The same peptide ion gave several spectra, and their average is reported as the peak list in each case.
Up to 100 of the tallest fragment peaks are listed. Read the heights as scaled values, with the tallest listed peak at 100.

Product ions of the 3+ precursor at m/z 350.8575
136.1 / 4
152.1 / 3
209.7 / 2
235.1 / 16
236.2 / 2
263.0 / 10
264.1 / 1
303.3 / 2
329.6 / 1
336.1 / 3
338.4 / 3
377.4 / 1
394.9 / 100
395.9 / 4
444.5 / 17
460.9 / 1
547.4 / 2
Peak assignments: 152.1 [y2²⁺], 547.4 [y4], 338.4 [y5²⁺], 394.9 [y6²⁺], 444.5 [y7²⁺], 263.0 [b2], 235.1 [a2]
Best candidate: YVIQEDRK
Confidence: 99%
Modified residues: none
Elemental formula: C46H75N13O15
Theoretical neutral mass: 1049.5506 Da
Explained intensity: 88%
Bond coverage: 5 of 7
Protein: Vitellogenin-2 (VTG2, P02845)
Order taken from the database: E5-D6, R7-K8

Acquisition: Biological source: Gallus gallus. These are CID spectra. The fragment scans are low resolution (about ±0.5 m/z).